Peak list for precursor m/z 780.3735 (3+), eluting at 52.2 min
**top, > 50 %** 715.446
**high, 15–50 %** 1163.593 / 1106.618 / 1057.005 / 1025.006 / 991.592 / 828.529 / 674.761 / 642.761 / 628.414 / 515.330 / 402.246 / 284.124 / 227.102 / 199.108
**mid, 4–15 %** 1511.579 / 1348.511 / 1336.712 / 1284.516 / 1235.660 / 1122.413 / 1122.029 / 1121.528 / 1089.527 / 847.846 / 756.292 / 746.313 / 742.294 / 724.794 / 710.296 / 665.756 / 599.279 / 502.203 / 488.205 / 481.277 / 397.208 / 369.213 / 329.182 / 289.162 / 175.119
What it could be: {"PESERM[Oxidation]PC[Carbamidomethyl]TEDYLSLILNR": "strong"}
Formula: C98H159N27O35S2 | Error: +2.3 ppm | Share of listed intensity explained: 76% | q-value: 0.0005 | Protein's organism: Bos taurus
Interpreted peaks:
  175.119 y1
  199.108 a2
  227.102 b2
  289.162 y2
  402.246 y3
  502.203 b8 2+
  515.330 y4
  599.279 b5
  628.414 y5
  665.756 b11-H2O 2+
  674.761 b11 2+
  715.446 y6
  746.313 b6
  756.292 b12 2+
  828.529 y7
  991.592 y8
  1025.006 y17-CH4SO 2+
  1057.005 y17 2+
  1089.527 y18-CH4SO 2+
  1106.618 y9
  1121.528 y18 2+
  1122.029 y18 2+ 13C
  1235.660 y10
  1284.516 b11-CH4SO
  1336.712 y11
  1348.511 b11
  1511.579 b12

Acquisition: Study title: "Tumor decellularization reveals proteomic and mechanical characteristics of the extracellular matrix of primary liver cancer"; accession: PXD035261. The biological material was derived from Homo sapiens. Proteins were subjected to digestion with trypsin. MS instrument: Orbitrap Fusion Lumos | fragmentation: HCD.